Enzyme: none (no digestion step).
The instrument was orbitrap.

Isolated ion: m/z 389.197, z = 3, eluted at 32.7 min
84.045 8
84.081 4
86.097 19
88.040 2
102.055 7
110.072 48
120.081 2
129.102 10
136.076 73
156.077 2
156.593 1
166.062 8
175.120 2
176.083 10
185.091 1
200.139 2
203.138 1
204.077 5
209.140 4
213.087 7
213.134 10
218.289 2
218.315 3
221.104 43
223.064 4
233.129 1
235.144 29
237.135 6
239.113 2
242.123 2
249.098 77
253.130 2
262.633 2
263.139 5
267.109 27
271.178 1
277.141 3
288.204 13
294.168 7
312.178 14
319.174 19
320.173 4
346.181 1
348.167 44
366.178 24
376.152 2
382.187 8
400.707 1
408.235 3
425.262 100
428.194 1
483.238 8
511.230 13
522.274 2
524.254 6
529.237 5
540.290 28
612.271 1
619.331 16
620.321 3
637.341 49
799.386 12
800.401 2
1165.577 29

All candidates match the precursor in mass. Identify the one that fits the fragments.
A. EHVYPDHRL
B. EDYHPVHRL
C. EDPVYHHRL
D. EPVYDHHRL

A, i.e. EHVYPDHRL.

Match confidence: confident
Annotated peaks: 288.204 = y2; 425.262 = y3; 213.134 = y3²⁺; 540.290 = y4; 637.341 = y5; 319.174 = y5²⁺; 800.401 = y6; 400.707 = y6²⁺; 346.181 = y8³⁺; 267.109 = b2; 366.178 = b3; 529.237 = b4; 271.178 = y2-NH3; 408.235 = y3-NH3; 522.274 = y4-H2O; 619.331 = y5-H2O; 620.321 = y5-NH3; 249.098 = b2-H2O; 348.167 = b3-H2O; 511.230 = b4-H2O; 102.055 = a1; 239.113 = a2; 1165.577 = precursor; 185.091 = int PD-CO; 209.140 = int HV-CO; 213.087 = int PD; 235.144 = int VY-CO; 237.135 = int HV; 263.139 = int VY; 294.168 = int HR; 376.152 = int YPD; 84.045 = E-H2O immonium; 86.097 = L/I immonium; 88.040 = D immonium; 110.072 = H immonium; 136.076 = Y immonium